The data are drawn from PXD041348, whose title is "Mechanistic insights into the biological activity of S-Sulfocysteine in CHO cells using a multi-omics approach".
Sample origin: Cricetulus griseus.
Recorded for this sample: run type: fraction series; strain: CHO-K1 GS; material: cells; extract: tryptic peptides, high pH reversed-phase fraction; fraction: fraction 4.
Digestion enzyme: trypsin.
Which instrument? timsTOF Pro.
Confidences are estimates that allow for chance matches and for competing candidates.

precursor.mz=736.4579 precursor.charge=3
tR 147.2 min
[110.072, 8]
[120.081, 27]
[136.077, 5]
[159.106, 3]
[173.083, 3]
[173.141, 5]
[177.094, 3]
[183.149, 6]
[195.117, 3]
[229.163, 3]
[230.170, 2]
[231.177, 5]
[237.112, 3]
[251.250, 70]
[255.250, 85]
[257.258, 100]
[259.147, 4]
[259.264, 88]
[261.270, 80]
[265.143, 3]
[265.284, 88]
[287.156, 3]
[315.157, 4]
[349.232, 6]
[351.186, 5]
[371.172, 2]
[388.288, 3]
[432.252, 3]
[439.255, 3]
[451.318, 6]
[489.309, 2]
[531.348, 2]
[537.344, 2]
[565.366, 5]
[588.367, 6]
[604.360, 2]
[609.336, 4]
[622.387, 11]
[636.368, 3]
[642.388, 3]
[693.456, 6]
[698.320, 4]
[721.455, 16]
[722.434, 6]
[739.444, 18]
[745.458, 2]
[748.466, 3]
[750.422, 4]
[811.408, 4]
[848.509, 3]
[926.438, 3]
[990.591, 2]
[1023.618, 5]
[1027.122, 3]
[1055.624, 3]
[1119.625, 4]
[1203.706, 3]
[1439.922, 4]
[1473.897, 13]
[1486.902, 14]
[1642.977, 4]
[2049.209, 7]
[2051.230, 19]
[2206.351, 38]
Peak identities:
432.252 y_4
642.388 y_6 +PL
739.444 y_7 +P
1486.902 y_11
1642.977 y_13 +GV
565.366 b_2 +[TMTpro]-FL
622.387 b_3 +G
721.455 b_4 +V
693.456 a_4
120.081 F immonium
Leading candidate: [TMTpro]-FLGVPFAK[TMTpro]PPLGSLR, likely, 75%